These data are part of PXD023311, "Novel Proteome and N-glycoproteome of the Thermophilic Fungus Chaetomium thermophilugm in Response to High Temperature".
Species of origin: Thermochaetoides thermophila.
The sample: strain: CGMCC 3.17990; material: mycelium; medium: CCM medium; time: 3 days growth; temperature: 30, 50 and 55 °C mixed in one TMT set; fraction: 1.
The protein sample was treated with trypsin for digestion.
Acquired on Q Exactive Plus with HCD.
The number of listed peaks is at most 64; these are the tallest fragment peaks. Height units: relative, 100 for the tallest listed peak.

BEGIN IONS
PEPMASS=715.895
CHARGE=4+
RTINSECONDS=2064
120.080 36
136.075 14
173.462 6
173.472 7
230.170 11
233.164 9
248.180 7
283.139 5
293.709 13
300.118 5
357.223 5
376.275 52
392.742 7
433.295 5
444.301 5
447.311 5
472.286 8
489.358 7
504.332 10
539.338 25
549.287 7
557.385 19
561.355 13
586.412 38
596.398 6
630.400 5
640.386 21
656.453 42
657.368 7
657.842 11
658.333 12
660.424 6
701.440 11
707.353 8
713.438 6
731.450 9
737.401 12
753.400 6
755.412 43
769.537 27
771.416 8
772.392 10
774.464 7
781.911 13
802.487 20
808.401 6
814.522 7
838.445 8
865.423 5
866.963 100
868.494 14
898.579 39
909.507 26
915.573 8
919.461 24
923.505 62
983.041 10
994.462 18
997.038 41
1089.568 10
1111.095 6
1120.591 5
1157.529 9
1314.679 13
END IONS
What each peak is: 866.963 [b15++], 923.505 [b16++], 376.275 [y1+], 755.412 [y4+], 997.038 [b17++], 120.080 [immonium F], 539.338 [y2+], 640.386 [y3+], 136.075 [immonium Y], 868.494 [y5+], 781.911 [b13++], 737.401 [y4-H2O+], 230.170 [whole tag], 838.445 [b14++], 753.400 [b12++], 596.398 [b4+], 1111.095 [b19++]
Best candidate: [TMT6plex]-LGPVFGSADRFEGLGIFIDTYK[TMT6plex] [99%]
Modifications: a TMT 6/10/11-plex tag on the N-terminus and a TMT 6/10/11-plex tag on K22
Molecular formula: C129[13C]8H208N28[15N]2O36
Calculated mass: 2859.5577 Da
Backbone bonds with an ion: 11 of 21
Protein: L-type lectin-like domain-containing protein (CTHT_0023750, G0S517)
Residues: 118-139
Neutral mass: 2859.551 Da
Stretches of unproven order: L1-V4, F5-E12